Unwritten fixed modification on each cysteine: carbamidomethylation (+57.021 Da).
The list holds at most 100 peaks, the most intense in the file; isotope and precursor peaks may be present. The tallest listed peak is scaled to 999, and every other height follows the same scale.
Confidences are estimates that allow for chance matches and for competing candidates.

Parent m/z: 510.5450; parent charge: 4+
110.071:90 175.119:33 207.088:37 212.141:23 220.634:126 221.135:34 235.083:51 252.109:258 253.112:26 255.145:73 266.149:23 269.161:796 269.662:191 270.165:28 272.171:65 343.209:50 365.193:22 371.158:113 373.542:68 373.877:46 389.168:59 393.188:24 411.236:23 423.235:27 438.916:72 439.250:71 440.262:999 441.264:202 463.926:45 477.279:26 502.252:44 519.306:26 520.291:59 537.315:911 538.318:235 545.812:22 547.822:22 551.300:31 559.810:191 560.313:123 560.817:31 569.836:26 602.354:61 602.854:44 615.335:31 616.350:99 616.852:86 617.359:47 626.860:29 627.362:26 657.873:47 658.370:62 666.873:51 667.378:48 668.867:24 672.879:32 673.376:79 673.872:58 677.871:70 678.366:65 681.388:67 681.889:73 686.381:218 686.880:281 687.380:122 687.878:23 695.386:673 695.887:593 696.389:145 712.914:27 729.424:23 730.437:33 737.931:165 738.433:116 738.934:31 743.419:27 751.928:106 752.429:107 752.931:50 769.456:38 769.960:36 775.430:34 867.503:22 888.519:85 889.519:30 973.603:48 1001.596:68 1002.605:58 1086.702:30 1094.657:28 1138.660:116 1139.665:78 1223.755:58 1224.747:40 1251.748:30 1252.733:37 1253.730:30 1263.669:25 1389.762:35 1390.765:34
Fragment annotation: y1+ +R (175.119); y2+ +P (272.171); y3+ +A (343.209); y4+ +P (440.262); y4++ (220.634); y5+ +P (537.315); y5++ (269.161); y13++ (712.914); y14++ +L (769.456); b2+ +HN (252.109); b3+ +H (389.168); b4+ +L (502.252); b5+ +L (615.335); b9++ (559.810); b9+++ (373.542); b10++ +L (616.350); b10+++ (411.236); b11++ +T (666.873); b12+ +G (1389.762); b12++ (695.386); b12+++ (463.926); b13++ +I (751.928); y2-NH3+ (255.145); y4-NH3+ (423.235); y5-NH3+ (520.291); b2-NH3+ (235.083); b3-H2O+ (371.158); b9-NH3++ (551.300); b11-H2O++ (657.873); b12-H2O++ (686.381); b13-NH3++ (743.419); int(PPA) (266.149); int(NHL) (365.193); H immonium (110.071); y4++ 13C (221.135); b2+ 13C (253.112); y5++ 13C (269.662); y5++ 13C2 (270.165); b9+++ 13C (373.877); y4+ 13C (441.264); y5+ 13C (538.318); b9++ 13C (560.313); b9++ 13C2 (560.817); b10++ 13C (616.852); b11-H2O++ 13C (658.370); b11++ 13C (667.378); b12-H2O++ 13C (686.880); b12-H2O++ 13C2 (687.380); b12-H2O++ 13C3 (687.878); b12++ 13C (695.887); b12++ 13C2 (696.389); b13++ 13C (752.429); b13++ 13C2 (752.931); y14++ 13C (769.960); b12+ 13C (1390.765)
Best hit: HNHLLGK[Trimethyl]FELTGIPPAPR [85%]
Calculated mass: 2038.1476 Da | Precursor error: +1.6 ppm | Explained intensity: 78% | Backbone bonds with an ion: 13 of 17 | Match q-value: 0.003 | Protein: Chaperonin protein BiP (TGME49_311720, A0A125YJG5) | Order taken from the database: H1-N2, G6-E9

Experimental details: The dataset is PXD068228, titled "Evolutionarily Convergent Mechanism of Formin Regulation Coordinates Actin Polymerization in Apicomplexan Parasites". The origin of the sample is Toxoplasma gondii ME49. Experimental condition: strain: ME49; extract: in-gel tryptic digest. Proteins were cut into peptides with trypsin. Analysis was carried out on Orbitrap Eclipse.